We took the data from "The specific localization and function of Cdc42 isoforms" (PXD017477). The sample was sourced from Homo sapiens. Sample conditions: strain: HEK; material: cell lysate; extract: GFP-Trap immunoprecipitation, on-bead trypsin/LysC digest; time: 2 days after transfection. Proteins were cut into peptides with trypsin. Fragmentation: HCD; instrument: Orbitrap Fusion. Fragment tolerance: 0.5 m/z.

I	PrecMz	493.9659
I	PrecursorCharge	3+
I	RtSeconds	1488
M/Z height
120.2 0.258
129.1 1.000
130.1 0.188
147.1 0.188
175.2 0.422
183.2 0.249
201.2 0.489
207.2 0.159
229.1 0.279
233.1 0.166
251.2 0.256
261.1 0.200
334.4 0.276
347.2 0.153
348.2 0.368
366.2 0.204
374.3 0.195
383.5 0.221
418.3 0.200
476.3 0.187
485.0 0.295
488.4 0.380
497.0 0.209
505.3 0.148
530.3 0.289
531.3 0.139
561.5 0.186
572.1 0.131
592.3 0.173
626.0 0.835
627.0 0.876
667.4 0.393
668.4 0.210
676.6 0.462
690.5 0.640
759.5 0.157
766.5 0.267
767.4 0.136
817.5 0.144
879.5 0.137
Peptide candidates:
- KVMELLVHLNKR (very strong)
Modifications: none; Monoisotopic mass: 1478.8755 Da; Error: +0.2 ppm; From protein: Proteasome adapter and scaffold protein ECM29 (ECPAS, Q5VYK3); Precursor neutral mass: 1478.876 Da; Order not shown by the fragments: L9-K11
Fragment annotation: 627.0 is y10^2, 676.6 is y11^2, 175.2 is y1, 667.4 is y5, 530.3 is y4, 334.4 is y5^2, 766.5 is y6, 668.4 is y5 M+1, 497.0 is y8^2, 418.3 is y10^3, 476.3 is b8^2, 561.5 is y9^2, 879.5 is y7, 767.4 is y6 M+1